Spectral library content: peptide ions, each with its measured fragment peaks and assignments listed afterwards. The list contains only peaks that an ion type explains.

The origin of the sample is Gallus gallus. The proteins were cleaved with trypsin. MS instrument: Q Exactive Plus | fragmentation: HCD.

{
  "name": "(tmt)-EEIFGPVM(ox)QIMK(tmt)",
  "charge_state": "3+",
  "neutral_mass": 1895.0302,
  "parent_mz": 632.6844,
  "peaks": [[101.07, 103, "immonium Q"], [102.06, 39, "immonium E"], [104.05, 28, "immonium M"], [120.08, 281, "immonium F"], [155.08, 79, "int(GP)"], [169.13, 207, "int(PV-CO)"], [197.13, 81, "int(PV)"], [230.17, 378, "intact tag"], [276.10, 146, "int(M(ox)Q)"], [331.22, 38, "a1"], [344.16, 50, "int(PVM(ox))"], [359.21, 37, "b1"], [376.27, 516, "y1"], [389.18, 31, "int(M(ox)QI)"], [460.26, 41, "a2"], [472.22, 30, "int(PVM(ox)Q)"], [488.26, 266, "b2"], [507.31, 1000, "y2"], [573.34, 87, "a3"], [583.33, 39, "b3-H2O"], [601.34, 368, "b3"], [620.40, 289, "y3"], [731.43, 127, "y4-NH3"], [748.41, 342, "b4"], [805.43, 975, "b5"], [831.49, 122, "y5-CH4SO"], [902.48, 69, "b6"], [930.57, 26, "y6-CH4SO"], [973.56, 146, "a7"], [1001.54, 299, "b7"], [1084.59, 34, "b8-CH4SO"], [1148.58, 32, "b8"]]
}
Probability: 99%

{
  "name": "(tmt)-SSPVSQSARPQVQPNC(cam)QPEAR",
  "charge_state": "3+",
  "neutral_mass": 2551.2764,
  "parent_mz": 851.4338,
  "peaks": [[101.07, 68, "immonium Q"], [112.09, 136, "immonium R-NH3"], [158.09, 123, "y1-NH3"], [175.12, 553, "y1"], [212.10, 97, "int(PN)"], [226.12, 250, "int(PQ)"], [227.10, 119, "int(PE)"], [229.13, 166, "y2-NH3"], [230.17, 534, "intact tag"], [246.16, 1000, "y2"], [289.21, 89, "a1"], [317.20, 395, "b1"], [372.13, 78, "int(PNC(cam))"], [376.24, 179, "a2"], [386.22, 89, "b2-H2O"], [404.23, 557, "b2"], [412.22, 80, "int(PVSQ)"], [455.23, 266, "y4-NH3"], [472.25, 272, "y4"], [500.19, 95, "int(QPNC(cam))"], [565.31, 526, "b9^2"], [600.36, 286, "b4"], [677.86, 147, "b11^2"], [687.39, 112, "b5"], [791.43, 755, "b13^2"], [815.44, 237, "b6"], [845.43, 468, "precursor-H2O^3"], [896.99, 121, "b15^2"], [954.41, 94, "y8-NH3"], [971.43, 546, "y8"], [973.51, 121, "b8"], [974.51, 126, "b8 iso1"], [976.99, 317, "b16^2"], [1041.03, 399, "b17^2"], [1066.51, 106, "y19-NH3^2"], [1075.03, 644, "y19^2"], [1099.49, 186, "y9"], [1112.58, 241, "b9-NH3"], [1118.54, 262, "y20^2"], [1154.07, 389, "b19^2"], [1181.54, 90, "y10-NH3"], [1423.68, 563, "y12"]]
}
Probability: 99%

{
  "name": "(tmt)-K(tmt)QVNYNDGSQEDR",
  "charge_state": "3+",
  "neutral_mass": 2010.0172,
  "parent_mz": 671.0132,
  "peaks": [[101.07, 92, "immonium Q"], [112.09, 160, "immonium R-NH3"], [158.09, 91, "y1-NH3"], [175.12, 1000, "y1"], [216.10, 90, "int(SQ)"], [230.17, 502, "intact tag"], [273.12, 155, "y2-NH3"], [290.15, 517, "y2"], [294.22, 131, "b1^2"], [358.25, 483, "b2^2"], [407.78, 338, "b3^2"], [464.80, 773, "b4^2"], [546.34, 204, "b5^2"], [603.35, 191, "b6^2"], [660.87, 838, "b7^2"], [665.01, 197, "precursor-H2O^3"], [665.34, 985, "precursor-NH3^3"], [689.38, 259, "b8^2"], [691.30, 801, "y6"], [723.89, 141, "b9-H2O^2"], [806.33, 199, "y7"], [861.44, 125, "b11^2"], [918.95, 308, "b12^2"], [920.37, 185, "y8"], [1083.42, 217, "y9"], [1197.48, 263, "y10"]]
}
Probability: 99%

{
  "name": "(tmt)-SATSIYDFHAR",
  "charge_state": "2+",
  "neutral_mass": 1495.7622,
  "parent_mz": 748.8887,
  "peaks": [[110.07, 954, "immonium H"], [112.09, 75, "immonium R-NH3"], [120.08, 86, "immonium F"], [136.08, 369, "immonium Y"], [158.09, 86, "y1-NH3"], [175.12, 380, "y1"], [230.17, 1000, "intact tag"], [289.21, 73, "a1"], [317.20, 126, "b1"], [360.25, 62, "a2"], [388.24, 182, "b2"], [489.28, 65, "b3"], [530.28, 436, "y4"], [689.40, 79, "b5"], [739.88, 259, "precursor-H2O^2"], [967.49, 326, "b7"], [1114.56, 87, "b8"], [1322.64, 72, "b10"]]
}
Probability: 99%

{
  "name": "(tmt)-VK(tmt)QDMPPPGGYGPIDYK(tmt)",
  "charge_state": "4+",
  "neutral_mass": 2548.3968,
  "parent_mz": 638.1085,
  "peaks": [[101.07, 53, "immonium Q"], [104.05, 45, "immonium M"], [136.08, 620, "immonium Y"], [155.08, 166, "int(PG)"], [230.17, 1000, "intact tag"], [268.16, 53, "int(GPI)"], [301.24, 88, "a1"], [309.16, 68, "int(PPGG)"], [326.17, 86, "int(PID)"], [329.24, 104, "b1"], [349.19, 88, "int(PPPG)"], [376.27, 986, "y1"], [432.75, 67, "y5^2"], [465.29, 622, "b4^2"], [530.81, 678, "b5^2"], [539.34, 607, "y2"], [579.34, 624, "b6^2"], [627.86, 171, "b7^2"], [636.35, 69, "y3-H2O"], [654.37, 631, "y3"], [688.36, 143, "y11-NH3^2"], [704.90, 158, "b9^2"], [733.41, 256, "b10^2"], [767.44, 183, "y4"], [843.46, 184, "b12^2"], [864.50, 121, "y5"], [921.52, 86, "y6"], [929.59, 236, "b4"], [997.52, 73, "b15-NH3^2"], [1060.60, 160, "b5"]]
}
Probability: 99%

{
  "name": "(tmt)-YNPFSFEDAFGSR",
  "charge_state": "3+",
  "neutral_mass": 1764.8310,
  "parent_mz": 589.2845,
  "peaks": [[102.06, 28, "immonium E"], [112.09, 18, "immonium R-NH3"], [120.08, 498, "immonium F"], [136.08, 45, "immonium Y"], [158.09, 28, "y1-NH3"], [175.12, 98, "y1"], [207.11, 112, "int(FS-CO)"], [230.17, 140, "intact tag"], [235.11, 44, "int(FS)"], [245.08, 16, "int(ED)"], [245.13, 46, "y2-NH3"], [249.12, 37, "int(FE-CO)"], [277.12, 24, "int(FE)"], [302.15, 30, "y3-NH3"], [319.17, 85, "y3"], [365.24, 37, "a1"], [392.15, 31, "int(FED)"], [393.23, 111, "b1"], [449.21, 26, "y4-NH3"], [466.24, 102, "y4"], [479.28, 56, "a2"], [507.28, 1000, "b2"], [537.28, 258, "y5"], [604.33, 29, "b3"], [652.30, 203, "y6"], [723.40, 68, "a4"], [751.39, 65, "b4"], [763.33, 29, "y7-H2O"], [781.35, 124, "y7"], [820.42, 103, "b5-H2O"], [821.41, 26, "b5-NH3"], [838.43, 66, "b5"], [928.41, 83, "y8"], [997.43, 23, "y9-H2O"], [1015.44, 200, "y9"]]
}
Probability: 99%